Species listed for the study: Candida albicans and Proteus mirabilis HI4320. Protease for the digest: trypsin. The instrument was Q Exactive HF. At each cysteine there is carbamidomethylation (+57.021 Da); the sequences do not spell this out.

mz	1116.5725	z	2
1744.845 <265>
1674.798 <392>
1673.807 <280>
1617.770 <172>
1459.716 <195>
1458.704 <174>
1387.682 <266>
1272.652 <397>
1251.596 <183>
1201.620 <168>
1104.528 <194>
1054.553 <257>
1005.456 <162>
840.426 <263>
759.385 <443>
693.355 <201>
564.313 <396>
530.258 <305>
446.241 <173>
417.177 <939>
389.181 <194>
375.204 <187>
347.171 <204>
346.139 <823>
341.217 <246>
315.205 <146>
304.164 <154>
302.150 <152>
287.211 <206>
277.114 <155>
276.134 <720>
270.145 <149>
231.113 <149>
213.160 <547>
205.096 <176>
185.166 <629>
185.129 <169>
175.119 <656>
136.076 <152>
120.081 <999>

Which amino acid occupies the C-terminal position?
Arginine, written R.

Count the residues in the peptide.
Peptide length = 21 residues.

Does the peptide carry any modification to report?
No modifications to list.

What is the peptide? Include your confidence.
VIAGFAGGTADAFTLFELFER
Chance of being right: 0.99
Competing matches: none

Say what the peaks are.
imm(F) = 120.08; int. AGF = 276.13; y1+ = 175.12; a2+ = 185.17; b2+ = 213.16; y10+ = 1272.65; y4+ = 564.31; y15+ isotope = 1674.80; y15+ = 1673.81; y11+ = 1387.68; y16+ = 1744.85; y6+ = 840.43; y8+ = 1054.55; b4+ = 341.22; int. AGFA = 347.17; y5+ = 693.36; y12+ isotope = 1459.72; int. GF = 205.10; y12+ = 1458.70; int. IA = 185.13; y9+ = 1201.62; y2+ = 304.16